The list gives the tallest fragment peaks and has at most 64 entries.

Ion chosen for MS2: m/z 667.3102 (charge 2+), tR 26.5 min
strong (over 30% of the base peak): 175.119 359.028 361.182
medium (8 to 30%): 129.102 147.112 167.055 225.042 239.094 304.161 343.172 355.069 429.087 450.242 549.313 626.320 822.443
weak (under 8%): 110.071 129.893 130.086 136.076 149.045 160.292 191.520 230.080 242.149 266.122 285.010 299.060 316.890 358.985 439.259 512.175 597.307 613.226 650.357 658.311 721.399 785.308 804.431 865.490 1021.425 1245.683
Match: IAGAHVTATC[+47.9847]GER
Posterior probability: 90%
Modified residues: trioxidation on C10; Error: -2.5 ppm; Matched intensity: 43%; Measured neutral mass: 1332.606 Da; Order not shown by the fragments: I1-G3
Peak annotations:
175.119  y1
304.161  y2
361.182  y3
512.175  y4
613.226  y5
785.308  y7
1021.425  y9
242.149  b3
450.242  b5
549.313  b6
650.357  b7
721.399  b8
822.443  b9
343.172  y3-H2O
804.431  b9-H2O
658.311  parent-H2O++
266.122  internal-GAH
110.071  H immonium

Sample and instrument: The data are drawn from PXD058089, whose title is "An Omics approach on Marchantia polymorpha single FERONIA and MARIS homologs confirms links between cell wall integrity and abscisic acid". The biological source of the sample is Marchantia polymorpha. Experimental condition: run type: fraction series; material: thallus with rhizoids; pooled conditions: Tak-1, Tak-2, Mpfer-1, Mpmri-1; extract: strong cation exchange fractionation; fraction: SCX fraction 7. Peptides were produced with trypsin as the protease. Peptides were fragmented with HCD and the spectra were recorded on Q Exactive Plus.